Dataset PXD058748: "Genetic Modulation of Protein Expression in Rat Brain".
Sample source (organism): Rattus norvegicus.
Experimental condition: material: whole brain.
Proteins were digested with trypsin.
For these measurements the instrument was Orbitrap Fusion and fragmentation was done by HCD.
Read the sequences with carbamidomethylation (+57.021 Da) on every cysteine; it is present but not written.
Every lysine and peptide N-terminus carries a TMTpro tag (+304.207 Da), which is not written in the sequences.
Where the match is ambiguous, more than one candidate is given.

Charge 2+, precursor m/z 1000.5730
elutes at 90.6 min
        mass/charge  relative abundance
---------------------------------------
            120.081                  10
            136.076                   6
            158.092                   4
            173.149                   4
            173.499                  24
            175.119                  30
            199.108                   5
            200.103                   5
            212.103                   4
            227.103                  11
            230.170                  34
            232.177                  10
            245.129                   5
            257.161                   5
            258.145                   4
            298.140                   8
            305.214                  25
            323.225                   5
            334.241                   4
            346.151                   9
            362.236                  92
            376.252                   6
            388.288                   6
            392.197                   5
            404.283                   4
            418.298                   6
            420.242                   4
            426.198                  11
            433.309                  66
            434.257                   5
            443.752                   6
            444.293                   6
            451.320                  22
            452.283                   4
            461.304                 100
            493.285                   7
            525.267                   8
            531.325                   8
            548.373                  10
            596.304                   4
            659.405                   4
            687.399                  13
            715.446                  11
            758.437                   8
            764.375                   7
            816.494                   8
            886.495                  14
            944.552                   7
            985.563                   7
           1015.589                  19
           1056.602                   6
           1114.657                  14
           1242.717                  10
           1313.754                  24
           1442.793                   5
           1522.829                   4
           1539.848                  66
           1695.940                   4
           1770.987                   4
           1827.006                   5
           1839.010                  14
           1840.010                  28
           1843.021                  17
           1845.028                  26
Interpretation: GVPEAQVAQTALSGLVR, 0.99
Modified residues: only the fixed ones
Precursor error: -3.6 ppm
Explained intensity: 67%
Backbone bonds with an ion: 13 of 16
Protein: ATP-binding cassette sub-family A member 7 (Abca7, Q7TNJ2)
Species: Rattus norvegicus
Neutral mass: 1999.131 Da
Annotation:
| m/z | ion |
|---|---|
| 175.119 | y1 |
| 444.293 | y4 |
| 531.325 | y5 |
| 715.446 | y7 |
| 816.494 | y8 |
| 944.552 | y9 |
| 1015.589 | y10 |
| 1114.657 | y11 |
| 1242.717 | y12 |
| 1313.754 | y13 |
| 1442.793 | y14 |
| 1539.848 | y15 |
| 362.236 | b1 |
| 461.304 | b2 |
| 687.399 | b4 |
| 758.437 | b5 |
| 886.495 | b6 |
| 985.563 | b7 |
| 1056.602 | b8 |
| 158.092 | y1-NH3 |
| 257.161 | y2-NH3 |
| 1522.829 | y15-NH3 |
| 334.241 | a1 |
| 433.309 | a2 |
| 659.405 | a4 |
| 199.108 | int PE-CO |
| 200.103 | int AQ |
| 227.103 | int PE |
| 258.145 | int LSG |
| 298.140 | int PEA |
| 426.198 | int PEAQ |
| 525.267 | int PEAQV |
| 596.304 | int PEAQVA |
| 305.214 | cleaved tag |